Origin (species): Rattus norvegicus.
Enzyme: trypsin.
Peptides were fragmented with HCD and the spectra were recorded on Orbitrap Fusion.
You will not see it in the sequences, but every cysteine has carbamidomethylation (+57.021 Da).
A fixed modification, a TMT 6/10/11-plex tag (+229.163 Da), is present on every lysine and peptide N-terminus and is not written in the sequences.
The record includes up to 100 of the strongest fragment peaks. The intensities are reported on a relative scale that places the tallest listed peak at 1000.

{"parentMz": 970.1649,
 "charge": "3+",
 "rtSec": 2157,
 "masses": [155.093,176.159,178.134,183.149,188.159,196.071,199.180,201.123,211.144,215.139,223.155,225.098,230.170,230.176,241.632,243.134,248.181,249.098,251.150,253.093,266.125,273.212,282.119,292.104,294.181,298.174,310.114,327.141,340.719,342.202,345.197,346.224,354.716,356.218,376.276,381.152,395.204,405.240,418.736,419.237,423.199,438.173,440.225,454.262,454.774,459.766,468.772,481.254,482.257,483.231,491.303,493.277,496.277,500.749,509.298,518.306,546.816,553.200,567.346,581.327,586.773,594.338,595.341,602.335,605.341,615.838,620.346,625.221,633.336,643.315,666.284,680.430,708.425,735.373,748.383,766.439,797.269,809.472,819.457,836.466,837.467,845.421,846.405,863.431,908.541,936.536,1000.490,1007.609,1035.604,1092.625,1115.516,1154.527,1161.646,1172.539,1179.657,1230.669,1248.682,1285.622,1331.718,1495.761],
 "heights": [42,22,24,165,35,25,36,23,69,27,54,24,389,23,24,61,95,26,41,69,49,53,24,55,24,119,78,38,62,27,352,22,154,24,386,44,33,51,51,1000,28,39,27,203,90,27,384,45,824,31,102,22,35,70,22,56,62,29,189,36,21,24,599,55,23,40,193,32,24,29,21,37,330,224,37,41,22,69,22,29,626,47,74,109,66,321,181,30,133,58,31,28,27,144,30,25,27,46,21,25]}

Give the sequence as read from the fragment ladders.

A neutral mass of 2907.473 Da follows from the precursor at m/z 970.1649 with charge 3+.

y series read C-terminus first; origin at water plus a proton (19.018):
y1 376.276: +357.258 = K(+229.16)
y2 491.303: +115.027 = D
y3 620.346: +129.043 = E
y4 735.373: +115.027 = D
y5 863.431: +128.058 = Q
y6 1000.490: +137.059 = H
y7 1115.516: +115.026 = D
y8 1172.539: +57.023 = G
y9 1285.622: +113.083 = L/I
y11 1495.761: +210.139 = a gap consistent with L/I + P
From the last y ion to the whole peptide (MH+): 1412.72 = an unread stretch

Starting from a proton (1.007), the b series reads from the N-terminus:
b1 345.197: +344.190 = D with the terminal +229.16
b2 482.257: +137.060 = H
b3 595.341: +113.084 = L/I
b4 708.425: +113.084 = L/I
b5 837.467: +129.042 = E
b6 936.536: +99.069 = V
b7 1035.604: +99.068 = V
b8 1092.625: +57.021 = G
b9 1179.657: +87.032 = S

The complement of y 1495.761 lies 234.07 from b 1179.657: a gap consistent with M(+15.99) + S

Reading, N- to C-terminus: DHLLEVVGS[234.07 Da][210.139 Da]LGDHQDEDK (unresolved stretches are given as masses). L = Leu or Ile.

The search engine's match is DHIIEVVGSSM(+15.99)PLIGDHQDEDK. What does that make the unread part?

234.07 Da is SM(+15.99), whose residues add up to 234.067.
210.139 Da is PL, whose residues add up to 210.137.
Whole peptide: calculated 2907.469 Da, measured 2907.473.

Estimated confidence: almost certain, 99%
Ions assigned: b5++ 419.24, b2+ 482.26, b5+ 837.47, b3+ 595.34, intact tag 230.17, y1+ 376.28, b6++ 468.77, b1+ 345.20, b4+ 708.43, b6+ 936.54, y4+ 735.37, a2+ 454.26, y3+ 620.35, a3+ 567.35, y6+ 1000.49, internal PL-CO 183.15, b4++ 354.72, y8+ 1172.54, b7+ 1035.60, b3++ 298.17, y5+ 863.43, y2+ 491.30, internal GDH 310.11, y5-NH3+ 846.41, y6++ 500.75, internal DH 253.09, a5+ 809.47, internal PL 211.14, a6+ 908.54, b8++ 546.82, internal IE 243.13, b8+ 1092.63, b7++ 518.31, y3-H2O+ 602.34, internal HI-CO 223.16, internal HQ 266.13, y5-H2O+ 845.42, y9+ 1285.62, internal DHQ 381.15, internal HI 251.15, internal GDHQ 438.17, y11++ 748.38, a4+ 680.43, b9-H2O++ 581.33, internal PLIGD 496.28, y7+ 1115.52, b9+ 1179.66, a7+ 1007.61, y9++ 643.32, internal IGDH 423.20, y8-H2O+ 1154.53, b9-H2O+ 1161.65, internal IEV 342.20, internal IE-CO 215.14, b10-H2O+ 1248.68, b6-H2O++ 459.77, y11+ 1495.76, internal PLIGDH 633.34, b2++ 241.63, internal IIE 356.22, internal DH-CO 225.10, internal HIIE 493.28, b5-H2O+ 819.46, b7-H2O++ 509.30, y8++ 586.77